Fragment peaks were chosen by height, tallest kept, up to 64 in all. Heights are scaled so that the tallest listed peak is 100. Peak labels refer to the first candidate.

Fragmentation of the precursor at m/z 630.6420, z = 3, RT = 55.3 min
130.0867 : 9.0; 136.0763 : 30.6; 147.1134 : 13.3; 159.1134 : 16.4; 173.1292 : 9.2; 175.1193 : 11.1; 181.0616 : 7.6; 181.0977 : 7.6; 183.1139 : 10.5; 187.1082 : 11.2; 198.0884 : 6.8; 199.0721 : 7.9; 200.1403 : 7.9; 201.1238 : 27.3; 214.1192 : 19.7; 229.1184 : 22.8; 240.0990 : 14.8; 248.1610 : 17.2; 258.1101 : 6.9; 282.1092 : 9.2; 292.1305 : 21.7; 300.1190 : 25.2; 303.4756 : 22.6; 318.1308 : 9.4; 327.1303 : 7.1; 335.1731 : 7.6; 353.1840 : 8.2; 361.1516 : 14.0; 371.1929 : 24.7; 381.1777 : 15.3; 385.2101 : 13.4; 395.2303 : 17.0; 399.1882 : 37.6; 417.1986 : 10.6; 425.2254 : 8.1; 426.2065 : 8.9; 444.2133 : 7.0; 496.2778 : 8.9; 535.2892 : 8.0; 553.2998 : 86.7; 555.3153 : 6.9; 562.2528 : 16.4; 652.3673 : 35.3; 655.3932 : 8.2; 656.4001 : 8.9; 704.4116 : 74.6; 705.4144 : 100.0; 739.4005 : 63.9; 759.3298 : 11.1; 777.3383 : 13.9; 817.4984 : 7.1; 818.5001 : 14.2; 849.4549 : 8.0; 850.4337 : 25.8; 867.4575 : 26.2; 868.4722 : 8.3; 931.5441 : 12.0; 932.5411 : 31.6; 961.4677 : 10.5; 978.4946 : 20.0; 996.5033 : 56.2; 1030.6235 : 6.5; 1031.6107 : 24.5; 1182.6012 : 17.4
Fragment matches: y(1)+ +K 147.1134; y(2)+ +T 248.1610; y(3)+ +F 395.2303; y(4)+ +T 496.2778; y(5)+ +G 553.2998; y(6)+ +V 652.3673; y(7)+ +S 739.4005; y(8)+ +Q 867.4575; y(9)+ +E 996.5033; y(11)+ +SV 1182.6012; b(3)+ +EST 318.1308; b(4)+ +V 417.1986; y(1)-NH3+ 130.0867; y(5)-H2O+ 535.2892; y(8)-H2O+ 849.4549; y(8)-NH3+ 850.4337; y(8)-H2O++ 425.2254; y(9)-H2O+ 978.4946; b(2)-H2O+ 199.0721; b(3)-H2O+ 300.1190; b(4)-H2O+ 399.1882; b(5)-H2O+ 562.2528; b(7)-H2O+ 777.3383; int SV-CO 159.1134; int TV-CO 173.1292; int TV-H2O 183.1139; int SV 187.1082; int TV 201.1238; int VE 229.1184; int EQ-H2O 240.0990; int EQ 258.1101; int YQ 292.1305; int QSVE 444.2133; immonium Y 136.0763
Peptide matches:
* ESTVYQSVEQSVGTFTK | near certain, 99%
Elemental formula: C82H128N20O31; Monoisotopic mass: 1888.9054 Da; Error: -0.7 ppm; Intensity explained: 58%; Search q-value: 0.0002; Measured neutral mass: 1888.904 Da; Residues the ladder does not order: E1-T3, Y5-Q6, S7-V8

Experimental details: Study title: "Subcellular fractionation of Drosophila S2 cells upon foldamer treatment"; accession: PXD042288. Organism(s): Drosophila melanogaster. Conditions of this sample: material: cultured cells; medium: Schneider's Drosophila medium; time: 48 h. Protease for the digest: trypsin. Measured on Q Exactive HF (HCD).